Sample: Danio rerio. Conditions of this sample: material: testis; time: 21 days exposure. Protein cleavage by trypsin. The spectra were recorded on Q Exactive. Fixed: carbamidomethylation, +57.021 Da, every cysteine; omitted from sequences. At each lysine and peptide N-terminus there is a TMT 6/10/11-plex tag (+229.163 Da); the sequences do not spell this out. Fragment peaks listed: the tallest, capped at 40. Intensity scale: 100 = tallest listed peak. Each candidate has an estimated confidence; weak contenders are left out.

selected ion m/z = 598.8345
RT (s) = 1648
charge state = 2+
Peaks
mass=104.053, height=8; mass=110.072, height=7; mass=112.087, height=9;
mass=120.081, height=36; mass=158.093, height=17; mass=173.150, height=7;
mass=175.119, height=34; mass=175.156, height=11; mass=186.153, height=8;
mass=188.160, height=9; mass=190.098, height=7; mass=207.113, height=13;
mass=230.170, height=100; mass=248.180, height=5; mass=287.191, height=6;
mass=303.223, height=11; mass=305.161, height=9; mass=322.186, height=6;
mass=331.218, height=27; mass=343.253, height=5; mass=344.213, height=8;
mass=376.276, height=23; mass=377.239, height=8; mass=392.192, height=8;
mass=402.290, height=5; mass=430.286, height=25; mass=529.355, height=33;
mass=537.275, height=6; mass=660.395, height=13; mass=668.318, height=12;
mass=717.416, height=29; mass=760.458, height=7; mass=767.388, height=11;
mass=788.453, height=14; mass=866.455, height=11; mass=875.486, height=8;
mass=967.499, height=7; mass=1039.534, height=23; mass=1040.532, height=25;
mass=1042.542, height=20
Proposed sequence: TVVMGASFR [confident]
Mods: only the fixed ones | Calculated mass: 1195.6586 Da | Precursor error: -3.5 ppm | Explained intensity: 69% | Bonds covered: 8 of 8 | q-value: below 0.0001 | Source protein: Transaldolase (taldo1, Q6P6Y0) | Taxon: Danio rerio
Assignments: 175.12: y(1), 322.19: y(2), 537.28: y(5), 668.32: y(6), 767.39: y(7), 866.46: y(8), 331.22: b(1), 430.29: b(2), 529.36: b(3), 660.40: b(4), 717.42: b(5), 788.45: b(6), 875.49: b(7), 158.09: y(1)-NH3, 305.16: y(2)-NH3, 392.19: y(3)-NH3, 303.22: a(1), 402.29: a(2), 760.46: a(6), 104.05: imm. M, 112.09: imm. R-NH3, 120.08: imm. F, 230.17: whole tag